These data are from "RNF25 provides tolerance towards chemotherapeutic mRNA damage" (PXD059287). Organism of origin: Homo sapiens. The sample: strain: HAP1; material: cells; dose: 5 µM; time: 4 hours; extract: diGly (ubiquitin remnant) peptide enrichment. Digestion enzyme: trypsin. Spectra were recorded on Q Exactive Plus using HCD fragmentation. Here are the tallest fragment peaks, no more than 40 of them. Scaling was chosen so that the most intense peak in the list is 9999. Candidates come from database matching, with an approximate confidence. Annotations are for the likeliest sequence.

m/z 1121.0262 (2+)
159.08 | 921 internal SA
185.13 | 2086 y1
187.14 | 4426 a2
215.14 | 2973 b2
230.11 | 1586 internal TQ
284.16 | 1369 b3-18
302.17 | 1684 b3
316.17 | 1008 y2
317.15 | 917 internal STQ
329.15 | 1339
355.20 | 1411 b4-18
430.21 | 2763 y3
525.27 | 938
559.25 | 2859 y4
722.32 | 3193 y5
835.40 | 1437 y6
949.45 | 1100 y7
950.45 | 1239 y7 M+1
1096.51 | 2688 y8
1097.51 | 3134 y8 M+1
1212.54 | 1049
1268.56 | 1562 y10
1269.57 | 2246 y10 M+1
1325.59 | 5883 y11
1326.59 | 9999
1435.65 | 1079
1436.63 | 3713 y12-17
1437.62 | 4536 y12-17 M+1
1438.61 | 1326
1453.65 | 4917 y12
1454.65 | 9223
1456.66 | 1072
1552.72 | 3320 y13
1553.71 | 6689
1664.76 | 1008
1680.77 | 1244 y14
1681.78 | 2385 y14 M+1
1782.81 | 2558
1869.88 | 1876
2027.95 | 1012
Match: TISASTQVQGGDFNLYENMR[Label:13C(6)15N(4)]
Estimated confidence: 99%
Elemental formula: C88[13C]6H147N23[15N]4O34S; Calculated mass: 2240.0407 Da; Error: -1.3 ppm; Intensity explained: 63%; Cleavages seen: 15 of 19; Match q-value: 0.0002; Protein: Dihydropyrimidinase-related protein 5 (DPYSL5, Q9BPU6); Taxon: Homo sapiens